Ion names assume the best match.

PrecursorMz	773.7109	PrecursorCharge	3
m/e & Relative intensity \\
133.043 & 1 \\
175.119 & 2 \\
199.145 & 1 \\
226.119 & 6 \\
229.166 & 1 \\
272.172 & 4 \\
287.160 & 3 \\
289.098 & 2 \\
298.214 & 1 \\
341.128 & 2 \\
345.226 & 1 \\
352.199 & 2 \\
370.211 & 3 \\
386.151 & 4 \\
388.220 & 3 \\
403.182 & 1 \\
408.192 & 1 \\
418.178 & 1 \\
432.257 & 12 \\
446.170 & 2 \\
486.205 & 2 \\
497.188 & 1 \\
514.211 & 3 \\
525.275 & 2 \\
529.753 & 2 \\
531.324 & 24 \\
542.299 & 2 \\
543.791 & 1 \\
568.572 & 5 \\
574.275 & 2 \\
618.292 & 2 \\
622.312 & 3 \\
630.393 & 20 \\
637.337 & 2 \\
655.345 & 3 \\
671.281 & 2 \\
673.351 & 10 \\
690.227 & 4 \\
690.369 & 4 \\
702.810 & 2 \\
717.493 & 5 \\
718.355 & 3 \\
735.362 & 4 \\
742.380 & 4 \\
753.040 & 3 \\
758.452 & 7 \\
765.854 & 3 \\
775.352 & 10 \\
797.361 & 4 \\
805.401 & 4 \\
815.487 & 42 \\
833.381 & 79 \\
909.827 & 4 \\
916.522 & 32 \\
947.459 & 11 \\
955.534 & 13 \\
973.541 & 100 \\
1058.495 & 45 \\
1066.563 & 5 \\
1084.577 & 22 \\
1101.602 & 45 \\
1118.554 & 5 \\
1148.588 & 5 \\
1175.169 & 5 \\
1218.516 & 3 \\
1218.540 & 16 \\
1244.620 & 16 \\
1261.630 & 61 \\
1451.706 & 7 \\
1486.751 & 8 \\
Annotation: y1+ at 175.119, y3+ at 345.226, y4+ at 432.257, y5+ at 531.324, y6+ at 630.393, y7+ at 758.452, y9+ at 916.522, y10+ at 973.541, y11+ at 1101.602, y12+ at 1261.630, y14+ at 1486.751, b4+ at 388.220, b7+ at 673.351, b8+ at 833.381, b10+ at 1058.495, b10++ at 529.753, b11+ at 1218.516, y10-H2O+ at 955.534, y11-NH3+ at 1084.577, y11-H2O++ at 542.299, y12-NH3+ at 1244.620, y12-H2O++ at 622.312, y14-NH3++ at 735.362, b4-H2O+ at 370.211, b7-H2O+ at 655.345, b8-H2O++ at 408.192, internal-VV at 199.145, internal-PQ at 226.119, internal-QC(+57.02) at 289.098, internal-C(+57.02)PQ at 386.151, internal-PSTC(+57.02) at 446.170, internal-PQC(+57.02)Q at 514.211, internal-PSTC(+57.02)PQ at 671.281, immonium C(cam) at 133.043
Hits:
- KGTTPSTC(+57.02)PQC(+57.02)QGTGQVVSAVR 99%
PTMs: carbamidomethylation on C8 and carbamidomethylation on C11
Calculated mass: 2318.1107 Da
Intensity explained: 75%
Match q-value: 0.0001
Species: Chlamydomonas reinhardtii
Observed mass: 2318.111 Da
Order not shown by the fragments: K1-T4, P5-T7, P9-Q10, T14-G15, A20-V21

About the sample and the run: This one is from Chlamydomonas reinhardtii. Recorded for this sample: material: cells, membrane-enriched pellet; treatment: UV-B; time: 16 h; medium: High Salt Medium. The enzyme used for digestion was trypsin. The experiment used Q Exactive HF as its mass spectrometer.